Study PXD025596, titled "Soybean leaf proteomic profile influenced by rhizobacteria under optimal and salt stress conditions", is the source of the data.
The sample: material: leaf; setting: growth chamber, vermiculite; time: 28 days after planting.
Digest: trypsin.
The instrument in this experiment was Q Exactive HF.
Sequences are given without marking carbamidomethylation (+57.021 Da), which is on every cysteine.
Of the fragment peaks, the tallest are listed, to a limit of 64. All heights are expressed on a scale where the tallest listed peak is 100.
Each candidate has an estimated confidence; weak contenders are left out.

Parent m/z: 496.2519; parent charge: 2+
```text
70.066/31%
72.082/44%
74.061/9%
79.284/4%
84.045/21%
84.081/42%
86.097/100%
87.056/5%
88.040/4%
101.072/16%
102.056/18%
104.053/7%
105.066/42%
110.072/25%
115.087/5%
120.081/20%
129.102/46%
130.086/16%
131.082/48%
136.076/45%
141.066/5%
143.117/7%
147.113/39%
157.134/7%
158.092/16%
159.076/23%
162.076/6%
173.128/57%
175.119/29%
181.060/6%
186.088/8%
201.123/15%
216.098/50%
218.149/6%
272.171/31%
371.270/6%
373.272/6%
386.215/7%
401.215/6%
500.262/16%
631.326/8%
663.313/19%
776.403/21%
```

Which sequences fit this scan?
SQLYNPNR (0.99)

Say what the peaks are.
y1 (175.119) | y3 (386.215) | y4 (500.262) | y5 (663.313) | y6 (776.403) | b2 (216.098) | y1-NH3 (158.092) | imm P (70.066) | imm Q-NH3 (84.045) | imm L/I (86.097) | imm N (87.056) | imm Q (101.072) | imm Y (136.076)

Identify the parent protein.
Late embryogenesis abundant protein LEA-2 subgroup domain-containing protein (LOC100786652, I1JTX2), residues 25 to 32; number of other genes with the same peptide: 1.

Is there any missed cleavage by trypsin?
The peptide contains none.